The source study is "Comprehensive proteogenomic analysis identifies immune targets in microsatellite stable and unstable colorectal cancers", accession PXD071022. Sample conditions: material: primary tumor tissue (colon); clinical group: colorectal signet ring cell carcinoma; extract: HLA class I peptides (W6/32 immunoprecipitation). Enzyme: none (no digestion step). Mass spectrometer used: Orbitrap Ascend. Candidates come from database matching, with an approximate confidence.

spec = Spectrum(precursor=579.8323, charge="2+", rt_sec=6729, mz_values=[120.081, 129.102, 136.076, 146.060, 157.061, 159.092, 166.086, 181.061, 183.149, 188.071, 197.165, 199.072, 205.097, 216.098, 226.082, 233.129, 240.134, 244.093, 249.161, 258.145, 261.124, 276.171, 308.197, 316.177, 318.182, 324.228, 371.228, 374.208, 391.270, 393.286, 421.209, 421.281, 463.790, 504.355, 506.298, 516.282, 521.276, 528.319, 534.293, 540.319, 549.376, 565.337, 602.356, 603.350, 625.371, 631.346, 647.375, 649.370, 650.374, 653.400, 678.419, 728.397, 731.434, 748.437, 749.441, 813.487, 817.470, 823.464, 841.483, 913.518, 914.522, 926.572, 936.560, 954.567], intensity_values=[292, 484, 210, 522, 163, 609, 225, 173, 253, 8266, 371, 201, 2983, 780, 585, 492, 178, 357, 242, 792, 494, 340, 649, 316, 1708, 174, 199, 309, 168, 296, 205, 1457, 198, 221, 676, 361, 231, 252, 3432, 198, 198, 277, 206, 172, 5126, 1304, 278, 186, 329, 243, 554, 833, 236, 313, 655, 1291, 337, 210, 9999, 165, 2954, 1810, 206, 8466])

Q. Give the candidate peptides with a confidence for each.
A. KEYIPPLIW (prob. 99%)

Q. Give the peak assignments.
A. 136.076 (immonium Y), 159.092 (immonium W), 205.097 (y1), 240.134 (b2-H2O), 258.145 (b2), 308.197 (IPP internal), 316.177 (b5++), 318.182 (y2), 324.228 (PLI internal), 374.208 (YIP internal), 421.209 (b3), 421.281 (IPPL internal), 506.298 (a4), 516.282 (b4-H2O), 528.319 (y4), 534.293 (b4), 603.350 (a5), 625.371 (y5), 631.346 (b5), 728.397 (b6), 813.487 (a7), 823.464 (b7-H2O), 841.483 (b7), 926.572 (a8), 936.560 (b8-H2O), 954.567 (b8)